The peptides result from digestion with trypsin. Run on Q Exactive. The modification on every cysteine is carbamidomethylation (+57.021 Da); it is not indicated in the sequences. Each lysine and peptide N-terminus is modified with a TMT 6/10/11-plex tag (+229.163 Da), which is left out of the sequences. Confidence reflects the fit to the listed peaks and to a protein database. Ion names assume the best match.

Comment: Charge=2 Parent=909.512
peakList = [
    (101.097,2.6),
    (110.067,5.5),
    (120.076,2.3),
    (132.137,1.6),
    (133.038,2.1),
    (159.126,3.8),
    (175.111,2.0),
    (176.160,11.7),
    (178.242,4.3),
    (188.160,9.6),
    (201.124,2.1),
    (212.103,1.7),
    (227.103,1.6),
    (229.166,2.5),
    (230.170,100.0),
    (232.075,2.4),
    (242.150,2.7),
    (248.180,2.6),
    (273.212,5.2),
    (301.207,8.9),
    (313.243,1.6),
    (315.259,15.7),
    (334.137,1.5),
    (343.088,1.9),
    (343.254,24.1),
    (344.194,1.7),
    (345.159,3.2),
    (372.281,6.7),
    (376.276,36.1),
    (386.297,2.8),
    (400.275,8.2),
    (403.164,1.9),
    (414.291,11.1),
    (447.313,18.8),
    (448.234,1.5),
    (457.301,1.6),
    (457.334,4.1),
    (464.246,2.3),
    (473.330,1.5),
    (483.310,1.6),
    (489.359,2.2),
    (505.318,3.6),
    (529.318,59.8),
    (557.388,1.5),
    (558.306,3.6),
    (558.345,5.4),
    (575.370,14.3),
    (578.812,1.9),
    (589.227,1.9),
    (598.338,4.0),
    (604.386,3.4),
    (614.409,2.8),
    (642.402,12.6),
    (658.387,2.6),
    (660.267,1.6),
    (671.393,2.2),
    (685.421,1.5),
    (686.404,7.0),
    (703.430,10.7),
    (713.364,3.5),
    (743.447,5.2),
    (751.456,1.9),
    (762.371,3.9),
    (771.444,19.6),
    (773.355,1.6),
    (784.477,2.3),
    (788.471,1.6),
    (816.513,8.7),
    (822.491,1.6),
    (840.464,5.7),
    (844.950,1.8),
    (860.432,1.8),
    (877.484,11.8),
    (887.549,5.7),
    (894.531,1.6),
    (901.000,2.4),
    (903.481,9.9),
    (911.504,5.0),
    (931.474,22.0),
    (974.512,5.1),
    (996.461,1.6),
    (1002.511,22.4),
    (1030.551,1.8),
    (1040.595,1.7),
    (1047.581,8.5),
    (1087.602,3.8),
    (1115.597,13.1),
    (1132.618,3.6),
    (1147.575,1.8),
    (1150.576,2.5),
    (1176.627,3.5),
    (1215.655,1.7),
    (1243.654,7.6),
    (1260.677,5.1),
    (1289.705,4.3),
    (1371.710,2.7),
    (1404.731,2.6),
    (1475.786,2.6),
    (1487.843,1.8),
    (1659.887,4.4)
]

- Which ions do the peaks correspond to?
  230.17 intact tag | 232.08 internal-CA | 242.15 internal-LQ | 315.26 a1 | 343.25 b1 | 345.16 internal-CAL | 376.28 y1 | 386.30 a2 | 403.16 internal-LEC | 414.29 b2 | 447.31 y2 | 529.32 b3 | 558.35 y3-NH3 | 575.37 y3 | 614.41 a4 | 642.40 b4 | 685.42 y4-H2O | 686.40 y4-NH3 | 703.43 y4 | 743.45 a5 | 771.44 b5 | 816.51 y5 | 887.55 y6 | 901.00 prec-NH3^2+ | 903.48 a6 | 931.47 b6 | 974.51 a7 | 1002.51 b7 | 1030.55 y7-NH3 | 1047.58 y7 | 1087.60 a8 | 1115.60 b8 | 1176.63 y8 | 1215.66 a9 | 1243.65 b9 | 1289.71 y9 | 1371.71 b10 | 1404.73 y10

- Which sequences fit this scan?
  {"LADLECALQQAK": "99%"}

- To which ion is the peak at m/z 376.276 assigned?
  Identity of m/z 376.276: y1 - the last residue (K), charge 1+.

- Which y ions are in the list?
  y1, y2, y3, y4, y5, y6, y7, y8, y9 and y10.

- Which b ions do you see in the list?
  b1, b2, b3, b4, b5, b6, b7, b8, b9 and b10.

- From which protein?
  Keratin, type II cuticular Hb4 (KRT84, Q9NSB2), residues 427 to 438.